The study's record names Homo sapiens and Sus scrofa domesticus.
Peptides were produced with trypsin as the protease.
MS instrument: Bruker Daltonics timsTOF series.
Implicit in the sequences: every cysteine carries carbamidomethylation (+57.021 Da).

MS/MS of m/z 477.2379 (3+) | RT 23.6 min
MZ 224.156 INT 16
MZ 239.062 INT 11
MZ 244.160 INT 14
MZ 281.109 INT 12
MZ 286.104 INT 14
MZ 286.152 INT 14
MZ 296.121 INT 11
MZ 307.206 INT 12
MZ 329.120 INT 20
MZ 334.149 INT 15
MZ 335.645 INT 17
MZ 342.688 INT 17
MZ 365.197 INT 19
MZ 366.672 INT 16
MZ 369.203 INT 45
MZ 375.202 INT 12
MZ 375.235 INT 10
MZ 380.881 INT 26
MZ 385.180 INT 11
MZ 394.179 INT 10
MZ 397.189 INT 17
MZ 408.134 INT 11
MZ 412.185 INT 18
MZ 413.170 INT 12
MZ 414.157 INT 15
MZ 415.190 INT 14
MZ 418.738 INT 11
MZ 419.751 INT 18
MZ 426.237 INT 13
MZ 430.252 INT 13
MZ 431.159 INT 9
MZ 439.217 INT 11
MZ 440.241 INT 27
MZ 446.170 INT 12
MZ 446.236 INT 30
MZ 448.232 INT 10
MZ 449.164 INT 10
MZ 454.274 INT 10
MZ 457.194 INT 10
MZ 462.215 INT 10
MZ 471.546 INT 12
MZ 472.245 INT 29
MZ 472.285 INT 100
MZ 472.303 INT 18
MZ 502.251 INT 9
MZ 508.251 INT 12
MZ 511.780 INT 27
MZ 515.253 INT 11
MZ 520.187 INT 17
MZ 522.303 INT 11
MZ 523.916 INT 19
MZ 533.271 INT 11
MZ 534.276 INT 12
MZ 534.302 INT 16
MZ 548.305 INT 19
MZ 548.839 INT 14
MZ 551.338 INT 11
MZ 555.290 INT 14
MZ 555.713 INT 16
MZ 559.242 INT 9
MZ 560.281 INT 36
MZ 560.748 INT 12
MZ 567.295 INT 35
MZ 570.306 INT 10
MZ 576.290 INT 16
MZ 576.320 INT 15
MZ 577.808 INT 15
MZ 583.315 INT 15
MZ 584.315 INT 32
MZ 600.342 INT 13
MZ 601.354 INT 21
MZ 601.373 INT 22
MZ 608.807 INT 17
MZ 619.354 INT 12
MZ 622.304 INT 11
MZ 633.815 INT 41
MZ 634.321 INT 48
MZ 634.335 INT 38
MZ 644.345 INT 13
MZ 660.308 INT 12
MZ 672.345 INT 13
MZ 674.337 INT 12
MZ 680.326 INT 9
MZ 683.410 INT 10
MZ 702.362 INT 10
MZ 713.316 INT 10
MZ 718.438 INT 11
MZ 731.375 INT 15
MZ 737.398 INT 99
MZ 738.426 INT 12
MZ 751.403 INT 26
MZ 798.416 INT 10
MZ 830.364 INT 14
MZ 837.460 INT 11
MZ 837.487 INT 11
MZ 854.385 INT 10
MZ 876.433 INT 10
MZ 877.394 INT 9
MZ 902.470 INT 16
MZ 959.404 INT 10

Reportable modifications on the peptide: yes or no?
No, none to report.

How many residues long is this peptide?
Residue count: 11.

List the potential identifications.
YDEWVHQPVTR
Confidence: very high

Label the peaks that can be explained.
369.203 = y6^2+; 375.235 = y3; 408.134 = b3; 418.738 = y7^2+; 454.274 = y4-18; 471.546 = parent-17^3+; 472.285 = y4; 511.780 = y8^2+; 567.295 = y9-18^2+; 576.290 = y9^2+; 583.315 = y5-17; 600.342 = y5; 633.815 = y10^2+; 634.321 = y10^2+ M+1; 737.398 = y6